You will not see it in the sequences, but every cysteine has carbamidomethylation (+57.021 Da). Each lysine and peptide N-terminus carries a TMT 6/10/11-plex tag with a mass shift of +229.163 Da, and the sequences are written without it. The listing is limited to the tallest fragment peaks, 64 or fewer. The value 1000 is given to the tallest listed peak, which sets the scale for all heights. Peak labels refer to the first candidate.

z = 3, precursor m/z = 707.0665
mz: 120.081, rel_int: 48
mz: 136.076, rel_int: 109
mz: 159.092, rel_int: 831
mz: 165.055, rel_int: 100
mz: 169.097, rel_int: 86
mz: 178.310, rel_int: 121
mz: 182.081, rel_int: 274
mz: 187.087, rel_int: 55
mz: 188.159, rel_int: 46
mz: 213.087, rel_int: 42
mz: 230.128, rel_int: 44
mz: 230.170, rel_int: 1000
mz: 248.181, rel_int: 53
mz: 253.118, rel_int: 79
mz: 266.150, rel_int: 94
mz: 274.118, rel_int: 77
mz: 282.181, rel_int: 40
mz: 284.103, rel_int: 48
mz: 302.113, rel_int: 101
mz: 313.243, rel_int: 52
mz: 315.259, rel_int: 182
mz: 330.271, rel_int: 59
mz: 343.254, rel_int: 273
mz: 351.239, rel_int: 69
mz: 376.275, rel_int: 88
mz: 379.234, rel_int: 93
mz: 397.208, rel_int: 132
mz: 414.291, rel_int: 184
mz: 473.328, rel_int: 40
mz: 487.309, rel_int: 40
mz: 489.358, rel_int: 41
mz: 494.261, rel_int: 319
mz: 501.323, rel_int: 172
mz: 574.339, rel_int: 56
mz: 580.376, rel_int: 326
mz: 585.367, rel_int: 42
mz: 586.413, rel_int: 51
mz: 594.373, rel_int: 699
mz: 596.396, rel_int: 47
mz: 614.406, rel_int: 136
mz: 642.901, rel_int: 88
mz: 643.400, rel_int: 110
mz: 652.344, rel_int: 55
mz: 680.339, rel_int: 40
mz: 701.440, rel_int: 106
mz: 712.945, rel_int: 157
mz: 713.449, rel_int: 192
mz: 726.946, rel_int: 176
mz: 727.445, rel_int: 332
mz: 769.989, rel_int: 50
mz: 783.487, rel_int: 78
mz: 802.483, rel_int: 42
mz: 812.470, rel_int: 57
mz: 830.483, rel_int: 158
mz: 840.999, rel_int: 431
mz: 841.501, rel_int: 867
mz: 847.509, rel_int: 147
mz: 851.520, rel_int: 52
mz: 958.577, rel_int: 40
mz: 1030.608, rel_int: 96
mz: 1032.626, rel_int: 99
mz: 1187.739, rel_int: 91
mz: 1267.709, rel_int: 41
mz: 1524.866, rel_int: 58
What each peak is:
mz,ion
230.170,cleaved tag
841.501,b12^2 isotope
159.092,immonium W
594.373,b7^2
840.999,b12^2
494.261,PPAID internal
182.081,y1
343.254,b1
414.291,b2
315.259,a1
726.946,b10^2
501.323,b3
830.483,b6
614.406,b4
397.208,PAID internal
643.400,b8^2 isotope
136.076,immonium Y
701.440,b5
302.113,DW internal
266.150,PPA internal
379.234,PPAI internal
1187.739,b7
642.901,b8^2
169.097,PA internal
253.118,y2
783.487,b11^2
274.118,DW-CO internal
812.470,b6-H2O
574.339,SEK internal
586.413,a4
596.396,b4-H2O
585.367,b7-H2O^2
802.483,a6
473.328,a3
487.309,EK internal
282.181,PAI internal
680.339,PPAIDW internal
Proposed sequence: LASLSEKPPAIDWAY (high)
Mods: only the fixed ones
Molecular formula: C94[13C]8H157N19[15N]2O27
Calculated mass: 2118.1767 Da
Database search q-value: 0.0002
Organism: Mus musculus
Measured neutral mass: 2118.178 Da
Residues whose order the peaks leave open: P9-A10

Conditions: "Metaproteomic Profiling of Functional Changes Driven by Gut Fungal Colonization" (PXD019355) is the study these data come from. This sample is of Mus musculus origin. Gnotobiotic mice were colonized with a bacterial consortium, a fungal consortium, both, or kept germ-free to study how gut fungi change the host proteome. Jejunal tissue was analysed with TMT 6-plex labelling, with several samples mixed in each run. Experimental condition: material: jejunal tissue. Protease for the digest: trypsin. Instrument = Orbitrap Fusion Lumos; fragmentation = HCD.